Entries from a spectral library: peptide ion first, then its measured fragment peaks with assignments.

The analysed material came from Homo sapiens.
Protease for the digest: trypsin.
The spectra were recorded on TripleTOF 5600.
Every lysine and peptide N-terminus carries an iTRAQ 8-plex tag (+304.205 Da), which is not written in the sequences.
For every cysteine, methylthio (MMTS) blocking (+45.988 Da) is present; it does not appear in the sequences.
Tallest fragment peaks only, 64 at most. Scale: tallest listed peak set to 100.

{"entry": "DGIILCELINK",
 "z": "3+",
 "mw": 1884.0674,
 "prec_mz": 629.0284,
 "peak_list": [[102.0581, 11], [139.0849, 12], [141.0953, 16], [145.1110, 19], [147.1080, 21], [149.1177, 10], [201.1833, 39], [203.1841, 10], [219.1939, 20], [221.1993, 19], [243.1364, 7], [262.0207, 9], [279.0476, 21, "CE internal"], [305.2080, 18], [330.1492, 14], [352.2228, 16], [392.1350, 8], [420.2312, 29, "b1"], [451.3110, 41, "y1"], [452.3284, 13], [468.2751, 7], [477.2558, 44, "b2"], [505.2539, 11], [548.3249, 16, "y2-NH3"], [562.3530, 33, "a3"], [565.3575, 93, "y2"], [569.3143, 9], [589.3589, 13], [590.3456, 100, "b3"], [591.3629, 17], [675.4507, 7], [678.4444, 40, "y3"], [685.4190, 6, "b4-H2O"], [702.4124, 7], [703.4229, 85, "b4"], [704.4419, 20], [788.5359, 9], [815.5031, 8], [816.5102, 57, "b5"], [816.5303, 17], [885.4956, 6], [885.5847, 3], [886.5391, 5], [891.4738, 3], [913.5063, 3], [920.6438, 3], [965.5061, 15, "b6"], [966.5678, 3], [1014.5377, 5], [1066.5515, 6, "a7"], [1069.5830, 3, "y6"], [1070.5487, 3], [1077.5508, 3], [1094.4680, 4], [1094.5598, 40, "b7"], [1095.5317, 15], [1095.5964, 7], [1207.5498, 3], [1207.6586, 22, "b8"], [1208.5795, 3], [1208.6462, 3], [1338.5969, 2], [1493.8939, 2]]}
Assignment confidence: 99%

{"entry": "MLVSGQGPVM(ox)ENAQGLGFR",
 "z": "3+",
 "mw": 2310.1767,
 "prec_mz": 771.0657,
 "peak_list": [[145.1118, 29], [155.0838, 29], [158.0987, 25], [169.1338, 44], [175.1227, 29], [186.0841, 20], [197.1284, 20], [201.1872, 20], [213.0927, 15], [249.0711, 15], [257.1385, 15], [305.2129, 25, "tag ion"], [379.2011, 20, "y3"], [388.2510, 15], [408.2583, 25, "a1"], [436.2507, 94, "b1"], [451.3080, 15], [458.2083, 15], [492.2829, 15, "y4"], [521.3312, 20, "a2"], [549.3198, 100, "y5"], [550.3347, 30], [648.3964, 41, "b3"], [677.3525, 25], [679.4017, 15], [699.3198, 15], [735.4325, 20, "b4"], [748.3964, 29, "y7"], [748.4503, 20], [774.4354, 15, "b5-H2O"], [863.4581, 16], [872.4819, 25], [920.5040, 29, "b6"], [960.5411, 15], [976.5349, 15], [977.5476, 29, "b7"], [991.5085, 29, "y9"], [991.5777, 15], [992.4382, 15], [993.5192, 25], [993.5760, 11], [1001.5408, 10], [1058.5203, 10], [1074.4916, 15], [1074.5725, 11, "b8"], [1088.5123, 15], [1122.5225, 11], [1173.5586, 10], [1183.6228, 10], [1391.6456, 5, "y13"], [1391.7090, 5], [1392.6409, 10], [1551.8457, 5], [1582.8409, 5], [1592.9962, 5]]}
Assignment confidence: 99%

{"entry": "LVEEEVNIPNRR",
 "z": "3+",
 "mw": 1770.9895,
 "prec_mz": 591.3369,
 "peak_list": [[102.0563, 20, "E immonium"], [110.0715, 52], [112.0877, 18, "R-NH3 immonium"], [136.0757, 21], [139.0886, 29], [141.0964, 35], [143.1015, 26], [145.1037, 26], [147.1099, 24], [153.1073, 27], [157.1006, 16], [159.1004, 26], [161.1084, 11], [163.1084, 16], [165.1145, 11], [175.1190, 70, "y1"], [183.1153, 16], [185.0892, 10], [201.1830, 100], [203.1853, 48], [205.1908, 51], [212.1020, 13], [214.1172, 22], [219.1926, 45], [220.2008, 11], [221.1926, 29], [223.1988, 11], [229.1242, 13], [231.0921, 10], [241.0839, 10], [304.2278, 21], [305.2117, 33, "tag ion"], [322.2391, 11], [323.2260, 14], [324.2139, 14], [326.1653, 21], [358.1741, 11], [368.2146, 19], [386.2160, 18], [390.2997, 16, "a1"], [404.2643, 10], [411.2215, 10], [418.2960, 77, "b1"], [419.2769, 18], [420.2378, 12], [433.2638, 11], [440.2791, 25], [451.3191, 63], [482.2766, 14], [499.2892, 16, "y8++"], [517.3622, 31, "b2"], [525.2830, 41, "y4-NH3"], [532.3293, 21], [542.3232, 24, "y4"], [548.2841, 14], [646.4050, 32, "b3"], [690.4073, 10], [752.4218, 18, "y6-NH3"], [775.4329, 18], [777.4340, 10], [815.4543, 10], [904.5074, 21, "b5"], [1467.8049, 12], [1771.9916, 78, "precursor"]]}
Assignment confidence: 99%